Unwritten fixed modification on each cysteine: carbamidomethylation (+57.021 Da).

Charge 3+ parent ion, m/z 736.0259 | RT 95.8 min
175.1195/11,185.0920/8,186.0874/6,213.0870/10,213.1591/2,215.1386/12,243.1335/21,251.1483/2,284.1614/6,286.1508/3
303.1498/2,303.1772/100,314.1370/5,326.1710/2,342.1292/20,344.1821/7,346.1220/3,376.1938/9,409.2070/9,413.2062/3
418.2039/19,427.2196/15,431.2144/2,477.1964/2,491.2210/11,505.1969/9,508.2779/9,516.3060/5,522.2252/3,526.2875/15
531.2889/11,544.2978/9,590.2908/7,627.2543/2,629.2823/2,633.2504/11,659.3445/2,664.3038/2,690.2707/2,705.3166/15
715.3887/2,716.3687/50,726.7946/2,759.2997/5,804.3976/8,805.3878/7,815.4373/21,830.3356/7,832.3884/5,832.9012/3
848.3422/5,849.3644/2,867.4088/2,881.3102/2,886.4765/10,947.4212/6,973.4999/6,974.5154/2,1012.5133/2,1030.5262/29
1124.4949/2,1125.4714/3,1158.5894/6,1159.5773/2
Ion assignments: y1 175.12, internal PD-CO 185.09, internal QG 186.09, internal PD 213.09, a2 215.14, b2 243.13, y2-NH3 286.15, y2 303.18, b3-H2O 326.17, internal PDE 342.13, b3 344.18, internal TVPD 413.21, y3 418.20, b4-H2O 427.22, internal ETTV 431.21, internal PDEY 505.20, a5 516.31, b5-H2O 526.29, y4 531.29, b5 544.30, internal PDEYQ 633.25, y5 659.34, internal PDEYQG 690.27, y6 716.37, y7 815.44, b8-H2O 867.41, y8 886.48, y9 973.50, y10-H2O 1012.51, y10 1030.53, y11 1158.59
Sequences that fit: {"LETTVPDEYQGSAVGQIN(deam)QR": 0.99}
Molecular formula: C93H148N26O36 | Monoisotopic mass: 2205.0550 Da | Backbone bonds with an ion: 14 of 19 | Measured neutral mass: 2205.056 Da

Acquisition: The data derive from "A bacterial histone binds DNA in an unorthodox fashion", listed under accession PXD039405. Recorded for this sample: organism: Bdellovibrio bacteriovorus; material: cells; extract: whole cell extract; method: Q Exactive, HCD, 120 min gradient. Digest: trypsin. Tandem mass spectra were obtained by HCD.